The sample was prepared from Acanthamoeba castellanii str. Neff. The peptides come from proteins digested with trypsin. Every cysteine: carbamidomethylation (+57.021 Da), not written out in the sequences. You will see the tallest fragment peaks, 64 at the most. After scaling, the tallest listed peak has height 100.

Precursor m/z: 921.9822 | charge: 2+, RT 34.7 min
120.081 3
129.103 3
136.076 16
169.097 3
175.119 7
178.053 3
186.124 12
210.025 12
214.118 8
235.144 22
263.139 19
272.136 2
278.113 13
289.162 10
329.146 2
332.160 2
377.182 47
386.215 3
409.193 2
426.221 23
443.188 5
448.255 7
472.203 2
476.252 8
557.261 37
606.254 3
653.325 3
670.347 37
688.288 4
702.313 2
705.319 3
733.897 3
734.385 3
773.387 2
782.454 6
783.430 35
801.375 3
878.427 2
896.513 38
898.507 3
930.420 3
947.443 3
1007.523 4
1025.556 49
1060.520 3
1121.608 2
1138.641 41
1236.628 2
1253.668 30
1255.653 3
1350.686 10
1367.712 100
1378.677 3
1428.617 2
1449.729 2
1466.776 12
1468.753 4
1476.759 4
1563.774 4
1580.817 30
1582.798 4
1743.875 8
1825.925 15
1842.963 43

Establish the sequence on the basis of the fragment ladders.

Charge 2+ and m/z 921.9822 put the neutral mass of the precursor at 1841.950 Da.

From a start of water plus a proton (19.018), the y ions read from the C-terminal end:
y1 175.119: +156.101 = R
y2 289.162: +114.043 = N
y3 426.221: +137.059 = H
y4 557.261: +131.040 = M
y5 670.347: +113.086 = L/I
y6 783.430: +113.083 = L/I
y7 896.513: +113.083 = L/I
y8 1025.556: +129.043 = E
y9 1138.641: +113.085 = L/I
y10 1253.668: +115.027 = D
y11 1367.712: +114.044 = N
y12 1466.776: +99.064 = V
y13 1580.817: +114.041 = N
y14 1743.875: +163.058 = Y
Between the last y ion and the whole peptide (MH+): 99.08 = V

Starting from a proton (1.007), the b series reads from the N-terminus:
b2 263.139: +262.132 = a gap that may be V + Y (this step gives no order)
b3 377.182: +114.043 = N
b4 476.252: +99.070 = V
b6 705.319: +229.067 = a gap that may be D + N (this step gives no order)
b8 947.443: +242.124 = a gap that may be E + L/I, or K + N (this step gives no order)

matched_peptide = VYNVNDLELLLMHNR; calculated_mass = 1841.946 Da. The mass differences alone cannot distinguish L from I.

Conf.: 0.99
Peaks accounted for: 175.119 (y1), 289.162 (y2), 426.221 (y3), 557.261 (y4), 670.347 (y5), 783.430 (y6), 896.513 (y7), 1025.556 (y8), 1138.641 (y9), 1253.668 (y10), 1367.712 (y11), 1466.776 (y12), 733.897 (y12++), 1580.817 (y13), 1743.875 (y14), 263.139 (b2), 377.182 (b3), 476.252 (b4), 705.319 (b6), 947.443 (b8), 272.136 (y2-NH3), 409.193 (y3-NH3), 653.325 (y5-NH3), 1121.608 (y9-NH3), 1350.686 (y11-NH3), 688.288 (b6-NH3), 801.375 (b7-NH3), 930.420 (b8-NH3), 235.144 (a2), 448.255 (a4), 1842.963 (prec), 186.124 (NV-CO internal), 214.118 (NV internal), 278.113 (YN internal), 329.146 (VND internal), 443.188 (NVND internal), 472.203 (NDLE internal), 136.076 (Imm-Y)